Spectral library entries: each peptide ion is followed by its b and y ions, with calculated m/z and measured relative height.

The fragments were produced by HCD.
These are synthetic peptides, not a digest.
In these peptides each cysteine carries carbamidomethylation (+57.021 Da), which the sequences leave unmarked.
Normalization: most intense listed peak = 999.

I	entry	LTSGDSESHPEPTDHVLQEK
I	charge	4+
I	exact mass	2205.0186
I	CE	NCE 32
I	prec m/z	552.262
#ProductMz,I(rel),Annotation
147.113,99,y1
215.139,428,b2
276.155,55,y2
377.216,165,y6++
404.214,77,y3
431.554,22,y11+++
434.730,33,y7++
506.251,33,y13+++
517.298,296,y4
533.780,384,y9++
549.265,11,y14+++
578.276,176,y15+++
616.366,165,y5
616.618,143,y16+++
635.626,329,y17+++
646.828,439,y11++
664.636,999,y18+++
687.312,66,b19+++
698.319,110,y19+++
715.357,121,y12++
753.425,121,y6
758.873,154,y13++
795.837,22,b15++
823.394,77,y14++
866.910,252,y15++
868.452,77,y7
924.424,220,y16++
952.935,439,y17++
969.500,33,y8
996.451,143,y18++
1066.553,198,y9
1292.648,176,y11
END

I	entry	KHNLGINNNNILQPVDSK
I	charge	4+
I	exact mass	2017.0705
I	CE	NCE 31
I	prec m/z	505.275
#ProductMz,I(rel),Annotation
147.113,50,y1
234.145,310,y2
266.161,50,b2
273.150,90,y5++
349.172,230,y3
373.860,30,b10+++
380.204,30,b3
389.222,60,b7++
446.243,120,b8++
448.240,90,y4
493.288,60,b4
503.265,320,b9++
545.293,999,y5
550.310,40,b5
560.286,859,b10++
616.828,310,b11++
663.394,90,b6
673.352,120,y6
777.437,40,b7
786.436,220,y7
1005.522,30,b9
1119.565,50,b10
END

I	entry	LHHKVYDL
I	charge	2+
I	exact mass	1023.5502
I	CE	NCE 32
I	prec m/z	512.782
#ProductMz,I(rel),Annotation
132.102,140,y1
247.129,230,y2
251.150,999,b2
319.181,40,y5++
387.711,90,y6++
388.209,170,b3
389.722,80,b6++
410.192,50,y3
447.235,220,b7++
456.240,859,y7++
516.304,80,b4
615.373,140,b5
637.356,220,y5
774.414,669,y6
778.436,60,b6
893.463,50,b7
911.473,60,y7
END